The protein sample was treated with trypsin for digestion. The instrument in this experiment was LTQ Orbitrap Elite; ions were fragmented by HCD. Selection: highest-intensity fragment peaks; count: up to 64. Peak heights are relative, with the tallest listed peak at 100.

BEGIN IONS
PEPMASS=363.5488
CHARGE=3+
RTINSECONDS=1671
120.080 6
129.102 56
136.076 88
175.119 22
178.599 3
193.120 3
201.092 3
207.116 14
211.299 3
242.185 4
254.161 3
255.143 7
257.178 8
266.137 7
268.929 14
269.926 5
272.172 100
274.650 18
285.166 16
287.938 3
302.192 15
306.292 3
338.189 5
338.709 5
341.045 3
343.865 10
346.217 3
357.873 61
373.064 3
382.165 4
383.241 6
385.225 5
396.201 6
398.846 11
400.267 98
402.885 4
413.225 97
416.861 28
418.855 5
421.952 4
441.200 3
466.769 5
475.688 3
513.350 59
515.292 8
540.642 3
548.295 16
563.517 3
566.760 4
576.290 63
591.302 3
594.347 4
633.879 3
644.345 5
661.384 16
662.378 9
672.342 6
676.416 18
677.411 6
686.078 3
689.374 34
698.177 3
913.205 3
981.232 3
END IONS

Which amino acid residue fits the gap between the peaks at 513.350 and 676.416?
The spacing comes out at 163.066. That corresponds to tyrosine (Y), residue mass 163.063.

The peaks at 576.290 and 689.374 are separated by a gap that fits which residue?
The observed gap, 113.084, agrees with the residue mass of leucine or isoleucine (L/I), 113.084.

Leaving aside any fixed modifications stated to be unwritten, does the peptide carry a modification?
Modifications to report: none.

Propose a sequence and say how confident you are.
* RQQYLKPR	0.99

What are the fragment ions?
272.172 y2, 400.267 y3, 413.225 b3, 136.076 imm(Y), 576.290 b4, 357.873 p-NH3+++, 513.350 y4, 689.374 b5, 175.119 y1, 676.416 y5, 548.295 a4, 285.166 b2, 207.116 b3++, 257.178 y4++, 255.143 y2-NH3, 672.342 b5-NH3, 383.241 y3-NH3, 396.201 b3-NH3, 338.709 y5++, 385.225 a3, 466.769 y7++, 242.185 LK internal, 254.161 y2-H2O

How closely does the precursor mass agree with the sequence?
The expected m/z is 363.5490, making the error -0.4 ppm.

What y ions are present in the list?
y1, y2, y3, y4, y5 and y7.

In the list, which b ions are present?
b2, b3, b4 and b5.